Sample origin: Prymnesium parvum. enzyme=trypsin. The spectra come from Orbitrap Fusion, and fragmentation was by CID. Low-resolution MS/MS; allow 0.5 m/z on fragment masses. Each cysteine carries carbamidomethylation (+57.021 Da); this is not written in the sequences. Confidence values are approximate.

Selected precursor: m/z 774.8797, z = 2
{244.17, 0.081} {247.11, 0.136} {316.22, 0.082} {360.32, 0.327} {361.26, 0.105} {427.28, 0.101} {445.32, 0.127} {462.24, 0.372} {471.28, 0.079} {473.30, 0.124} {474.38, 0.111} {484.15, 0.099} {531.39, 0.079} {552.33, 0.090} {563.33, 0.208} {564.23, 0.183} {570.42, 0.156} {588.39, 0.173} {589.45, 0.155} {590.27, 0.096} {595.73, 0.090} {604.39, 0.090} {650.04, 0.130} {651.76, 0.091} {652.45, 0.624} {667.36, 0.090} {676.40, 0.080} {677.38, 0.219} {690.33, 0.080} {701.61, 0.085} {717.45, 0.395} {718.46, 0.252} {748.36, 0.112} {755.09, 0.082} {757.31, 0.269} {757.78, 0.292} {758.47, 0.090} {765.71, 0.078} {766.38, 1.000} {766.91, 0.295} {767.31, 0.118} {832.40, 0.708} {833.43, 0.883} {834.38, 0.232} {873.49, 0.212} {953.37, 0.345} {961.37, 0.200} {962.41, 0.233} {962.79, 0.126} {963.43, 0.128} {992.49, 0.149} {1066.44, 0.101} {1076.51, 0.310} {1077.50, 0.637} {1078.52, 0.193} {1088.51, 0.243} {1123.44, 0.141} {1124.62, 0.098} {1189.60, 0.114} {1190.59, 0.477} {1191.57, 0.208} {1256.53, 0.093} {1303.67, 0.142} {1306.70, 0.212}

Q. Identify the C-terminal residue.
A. K (lysine).

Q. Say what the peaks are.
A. y2 +PK (244.17), y5 +GM(ox)D (563.33), y8 +PTA (832.40), y9 +E (961.37), y10 +D (1076.51), y11 +L (1189.60), y13 2+ +VL (701.61), b2 +FV (247.11), b3 +L (360.32), b4 +L (473.30), b5 +D (588.39), b6 +E (717.45), b11 (1190.59), b5-H2O (570.42), a4 (445.32), parent-H2O 2+ (765.71), b3 13C (361.26), b11 13C (1191.57)

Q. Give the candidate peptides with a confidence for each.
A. FVLLDEPTAGM(ox)DPK (very strong, 99%)